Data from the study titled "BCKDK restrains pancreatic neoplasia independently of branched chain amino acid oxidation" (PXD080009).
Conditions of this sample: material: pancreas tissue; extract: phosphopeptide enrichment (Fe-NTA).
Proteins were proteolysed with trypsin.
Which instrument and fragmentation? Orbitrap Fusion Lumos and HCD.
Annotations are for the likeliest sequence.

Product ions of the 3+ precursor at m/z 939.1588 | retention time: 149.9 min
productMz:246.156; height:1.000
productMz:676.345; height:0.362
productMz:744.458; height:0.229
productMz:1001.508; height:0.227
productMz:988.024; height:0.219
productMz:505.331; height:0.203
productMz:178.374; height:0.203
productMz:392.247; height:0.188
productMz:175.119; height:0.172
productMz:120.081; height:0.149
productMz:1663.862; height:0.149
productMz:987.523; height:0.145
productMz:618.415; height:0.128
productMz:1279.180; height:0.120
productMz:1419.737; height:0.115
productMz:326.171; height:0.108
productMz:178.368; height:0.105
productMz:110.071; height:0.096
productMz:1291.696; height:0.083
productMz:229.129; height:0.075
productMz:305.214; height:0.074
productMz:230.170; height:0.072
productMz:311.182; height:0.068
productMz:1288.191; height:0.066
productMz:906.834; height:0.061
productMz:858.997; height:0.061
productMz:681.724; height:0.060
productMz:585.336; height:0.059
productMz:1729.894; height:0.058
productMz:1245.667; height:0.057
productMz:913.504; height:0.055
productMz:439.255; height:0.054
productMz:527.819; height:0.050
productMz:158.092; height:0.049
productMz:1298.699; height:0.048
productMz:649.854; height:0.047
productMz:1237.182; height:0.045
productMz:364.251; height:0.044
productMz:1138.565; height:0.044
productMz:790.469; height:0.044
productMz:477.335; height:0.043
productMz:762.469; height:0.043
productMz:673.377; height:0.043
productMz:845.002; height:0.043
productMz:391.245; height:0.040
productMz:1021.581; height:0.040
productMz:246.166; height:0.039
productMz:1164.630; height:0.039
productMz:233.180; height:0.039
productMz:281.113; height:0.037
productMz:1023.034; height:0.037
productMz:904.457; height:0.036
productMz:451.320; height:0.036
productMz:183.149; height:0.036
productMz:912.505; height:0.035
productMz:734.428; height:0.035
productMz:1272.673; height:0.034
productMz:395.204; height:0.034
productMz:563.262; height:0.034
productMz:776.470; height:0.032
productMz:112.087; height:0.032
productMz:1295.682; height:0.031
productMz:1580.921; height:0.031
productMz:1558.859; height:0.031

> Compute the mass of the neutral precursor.
First m/z − 1.00728, then × 3: 2814.455 Da.

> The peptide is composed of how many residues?
23 amino acid residues.

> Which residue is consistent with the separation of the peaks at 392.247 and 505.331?
The gap amounts to 113.084; the matching residue is leucine or isoleucine (L/I) at residue mass 113.084.

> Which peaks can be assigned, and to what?
246.156,y2+
676.345,y6+
744.458,b5-H3PO4+
1001.508,y9+
988.024,y18++ 13C
505.331,b2+
392.247,b1+
175.119,y1+
120.081,imm(F)
1663.862,y15+
987.523,y18++
618.415,b3+
1419.737,y13+
326.171,int PLD
110.071,imm(H)
229.129,y2-NH3+
305.214,cleaved tag
311.182,int PGR
858.997,b14-H3PO4++
439.255,int PLDI
527.819,b8-H3PO4++
158.092,y1-NH3+
364.251,a1+
1138.565,y10+
790.469,b13-H3PO4++
477.335,a2+
1021.581,b17-H3PO4++
904.457,y8+
563.262,y5+
112.087,imm(R-NH3)

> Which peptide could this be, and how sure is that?
1. [TMTpro]-SIIGS[Phospho]PGRPFPALHPLDIMADAR, 99%

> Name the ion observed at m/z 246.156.
You are looking at y2+ at m/z 246.156, which corresponds to the last 2 residues (AR), charge 1+.

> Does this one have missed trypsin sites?
None.

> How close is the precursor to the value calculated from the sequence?
Against the calculated m/z of 939.1598, the error is -1.1 ppm.